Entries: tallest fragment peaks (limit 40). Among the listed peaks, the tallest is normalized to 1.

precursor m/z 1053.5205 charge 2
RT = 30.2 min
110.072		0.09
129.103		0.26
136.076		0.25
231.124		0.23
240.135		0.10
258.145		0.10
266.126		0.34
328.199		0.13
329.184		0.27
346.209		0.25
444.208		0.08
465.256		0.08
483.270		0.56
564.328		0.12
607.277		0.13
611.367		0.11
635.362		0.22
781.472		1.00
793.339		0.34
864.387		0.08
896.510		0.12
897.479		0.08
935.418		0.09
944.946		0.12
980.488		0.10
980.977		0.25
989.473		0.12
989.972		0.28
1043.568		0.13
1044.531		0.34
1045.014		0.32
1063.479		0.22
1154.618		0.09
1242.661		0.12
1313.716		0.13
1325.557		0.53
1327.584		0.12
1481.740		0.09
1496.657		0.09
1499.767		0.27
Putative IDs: {"KEEGYGEAAQFDGLKHQAK": "high"}
Modifications: none; Formula: C92H140N26O31; Calculated monoisotopic mass: 2105.0178 Da; Precursor error: +4.1 ppm; Matched intensity: 86%; Bonds covered: 14 of 18; Residues the ladder does not order: E3-G4, G6-E7, G13-L14, A18-K19
Peak labels: 110.072: immonium H | 129.103: y1-H2O | 136.076: immonium Y | 240.135: b2-H2O | 258.145: b2 | 266.126: int. HQ | 328.199: y3-H2O | 329.184: y3-NH3 | 346.209: y3 | 444.208: b4 | 465.256: y4-H2O | 483.270: y4 | 607.277: b5 | 611.367: y5 | 781.472: y7 | 793.339: b7 | 864.387: b8 | 896.510: y8 | 935.418: b9 | 944.946: b17^2 | 989.473: y18^2 | 989.972: y18^2+i | 1043.568: y9 | 1044.531: parent-H2O^2 | 1045.014: parent-NH3^2 | 1063.479: b10 | 1154.618: y10-NH3 | 1242.661: y11 | 1313.716: y12 | 1325.557: b12 | 1481.740: y14-H2O | 1499.767: y14

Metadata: Biological source: Homo sapiens. Digestion was done with trypsin. The experiment used HCD for fragmentation.